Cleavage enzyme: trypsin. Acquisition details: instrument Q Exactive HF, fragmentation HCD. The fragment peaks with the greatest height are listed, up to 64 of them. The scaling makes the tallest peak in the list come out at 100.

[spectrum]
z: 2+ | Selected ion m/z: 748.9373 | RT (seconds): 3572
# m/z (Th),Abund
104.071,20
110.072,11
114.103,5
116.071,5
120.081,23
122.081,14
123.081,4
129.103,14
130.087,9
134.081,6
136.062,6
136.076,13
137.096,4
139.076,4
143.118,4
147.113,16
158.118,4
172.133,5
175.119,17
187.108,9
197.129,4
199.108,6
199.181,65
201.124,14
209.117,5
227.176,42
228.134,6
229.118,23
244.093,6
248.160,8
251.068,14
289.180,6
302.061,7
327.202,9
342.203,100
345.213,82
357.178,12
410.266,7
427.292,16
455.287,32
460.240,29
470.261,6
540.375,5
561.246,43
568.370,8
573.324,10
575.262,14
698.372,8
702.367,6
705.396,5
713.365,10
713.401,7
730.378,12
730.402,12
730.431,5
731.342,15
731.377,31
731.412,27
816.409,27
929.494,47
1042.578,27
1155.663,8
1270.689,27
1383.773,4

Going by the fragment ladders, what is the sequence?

Precursor at m/z 748.9373 and 2+, hence neutral mass 1495.860 Da.

y ions read from the C-terminal end; the starting point is water plus a proton (19.018):
y1 147.113: +128.095 = K
y2 248.160: +101.047 = T
y3 345.213: +97.053 = P
y4 460.240: +115.027 = D
y5 573.324: +113.084 = L/I
y6 702.367: +129.043 = E
y7 816.409: +114.042 = N
y8 929.494: +113.085 = L/I
y9 1042.578: +113.084 = L/I
y10 1155.663: +113.085 = L/I
y11 1270.689: +115.026 = D
y12 1383.773: +113.084 = L/I
From the end of the y ladder to the whole peptide (MH+): 113.09 = L/I

b series, read from the N-terminus, beginning at a proton (1.007):
b2 227.176: +226.169 = maybe L/I + L/I
b3 342.203: +115.027 = D
b4 455.287: +113.084 = L/I
b5 568.370: +113.083 = L/I

Peptide match ILDLLLNEIDPTK; calc. mass 1495.850 Da. Note that the steps do not separate L from I.

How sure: 0.99
Matched peaks:
129.103,y(1)-H2O
130.087,y(1)-NH3
147.113,y(1)
199.108,int. PT
199.181,a(2)
201.124,int. LD-CO
227.176,b(2)
228.134,int. LN
229.118,int. LD
244.093,int. NE
248.160,y(2)
327.202,y(3)-H2O
342.203,b(3)
345.213,y(3)
357.178,int. LNE
427.292,a(4)
455.287,b(4)
460.240,y(4)
470.261,int. LLNE
540.375,a(5)
568.370,b(5)
573.324,y(5)
702.367,y(6)
816.409,y(7)
929.494,y(8)
1042.578,y(9)
1155.663,y(10)
1270.689,y(11)
1383.773,y(12)